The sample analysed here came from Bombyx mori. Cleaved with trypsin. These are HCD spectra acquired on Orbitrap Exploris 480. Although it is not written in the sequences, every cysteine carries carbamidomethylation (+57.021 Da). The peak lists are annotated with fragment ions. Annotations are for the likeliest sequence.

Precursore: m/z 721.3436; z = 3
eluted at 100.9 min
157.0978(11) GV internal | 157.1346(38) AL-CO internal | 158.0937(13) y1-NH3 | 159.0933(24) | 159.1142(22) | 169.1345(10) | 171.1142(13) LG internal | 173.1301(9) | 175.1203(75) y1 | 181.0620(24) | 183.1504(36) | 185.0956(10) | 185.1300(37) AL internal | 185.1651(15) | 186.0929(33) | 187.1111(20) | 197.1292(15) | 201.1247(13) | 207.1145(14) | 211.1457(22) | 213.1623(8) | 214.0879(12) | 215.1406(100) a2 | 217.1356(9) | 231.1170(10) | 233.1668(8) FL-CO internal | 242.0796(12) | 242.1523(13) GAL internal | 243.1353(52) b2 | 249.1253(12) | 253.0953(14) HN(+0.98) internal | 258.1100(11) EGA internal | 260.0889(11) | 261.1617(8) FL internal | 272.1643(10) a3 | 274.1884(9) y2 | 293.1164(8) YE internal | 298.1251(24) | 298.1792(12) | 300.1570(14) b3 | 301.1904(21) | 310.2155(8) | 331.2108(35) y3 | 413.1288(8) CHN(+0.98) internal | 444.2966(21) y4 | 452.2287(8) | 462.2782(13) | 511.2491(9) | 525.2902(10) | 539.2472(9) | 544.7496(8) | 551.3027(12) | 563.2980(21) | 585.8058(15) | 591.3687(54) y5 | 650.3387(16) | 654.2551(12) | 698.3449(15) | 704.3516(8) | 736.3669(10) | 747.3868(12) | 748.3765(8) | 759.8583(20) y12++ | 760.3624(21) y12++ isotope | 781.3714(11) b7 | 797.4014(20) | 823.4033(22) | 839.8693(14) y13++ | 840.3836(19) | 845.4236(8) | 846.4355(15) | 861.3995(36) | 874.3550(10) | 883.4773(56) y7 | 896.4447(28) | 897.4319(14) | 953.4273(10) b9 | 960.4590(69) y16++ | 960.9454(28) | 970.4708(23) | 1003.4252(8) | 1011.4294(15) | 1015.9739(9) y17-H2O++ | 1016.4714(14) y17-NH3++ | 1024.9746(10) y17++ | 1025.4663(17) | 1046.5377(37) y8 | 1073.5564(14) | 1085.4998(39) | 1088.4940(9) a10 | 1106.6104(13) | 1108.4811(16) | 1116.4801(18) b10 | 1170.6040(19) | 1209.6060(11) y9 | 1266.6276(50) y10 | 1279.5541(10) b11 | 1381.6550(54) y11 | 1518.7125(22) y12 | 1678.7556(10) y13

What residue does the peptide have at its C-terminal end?
R = arginine.

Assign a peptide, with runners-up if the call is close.
IEGALCHN(+0.98)GYYYEFLGVR (99%)

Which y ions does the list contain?
y1, y2, y3, y4, y5, y7, y8, y9, y10, y11, y12, y13, y16 and y17.

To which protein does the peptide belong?
Carboxylesterase type B domain-containing protein (A0A8R2ALI7), residues 32 to 49.

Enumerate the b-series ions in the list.
b2, b3, b7, b9, b10 and b11.

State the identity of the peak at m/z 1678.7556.
The ion observed at m/z 1678.7556 is y13. It represents the last 13 residues (CHNGYYYEFLGVR), charge 1+.